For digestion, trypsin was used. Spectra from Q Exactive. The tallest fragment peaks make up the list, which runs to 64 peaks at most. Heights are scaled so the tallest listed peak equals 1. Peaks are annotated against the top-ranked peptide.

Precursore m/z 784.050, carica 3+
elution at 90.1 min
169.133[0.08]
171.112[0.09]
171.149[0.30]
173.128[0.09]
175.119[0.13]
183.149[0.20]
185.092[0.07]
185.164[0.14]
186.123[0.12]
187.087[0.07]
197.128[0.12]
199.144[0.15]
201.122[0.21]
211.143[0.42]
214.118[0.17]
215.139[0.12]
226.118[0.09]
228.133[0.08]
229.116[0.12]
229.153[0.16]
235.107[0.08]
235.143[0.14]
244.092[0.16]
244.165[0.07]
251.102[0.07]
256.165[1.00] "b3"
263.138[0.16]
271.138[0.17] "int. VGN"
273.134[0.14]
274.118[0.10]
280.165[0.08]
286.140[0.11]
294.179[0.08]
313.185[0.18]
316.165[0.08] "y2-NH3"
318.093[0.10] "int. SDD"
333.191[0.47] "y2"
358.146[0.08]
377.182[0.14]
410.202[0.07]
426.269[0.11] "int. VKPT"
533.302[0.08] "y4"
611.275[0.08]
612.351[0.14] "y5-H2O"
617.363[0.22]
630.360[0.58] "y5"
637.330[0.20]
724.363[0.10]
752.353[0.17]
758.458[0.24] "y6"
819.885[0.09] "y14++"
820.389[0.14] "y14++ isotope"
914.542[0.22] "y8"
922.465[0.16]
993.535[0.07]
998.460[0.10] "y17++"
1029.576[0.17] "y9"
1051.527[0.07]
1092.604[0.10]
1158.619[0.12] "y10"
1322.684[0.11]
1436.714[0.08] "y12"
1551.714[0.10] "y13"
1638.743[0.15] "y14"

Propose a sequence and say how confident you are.
1. GVVVGNWSDDYEDGVKPTVWK, probability 0.99

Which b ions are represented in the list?
b3.

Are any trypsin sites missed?
Zero.

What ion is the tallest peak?
The ion b3 accounts for m/z 256.165: the first 3 residues (GVV), charge 1+.

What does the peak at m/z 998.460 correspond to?
The peak at m/z 998.460 comes from y17++, that is, the last 17 residues (GNWSDDYEDGVKPTVWK), charge 2+.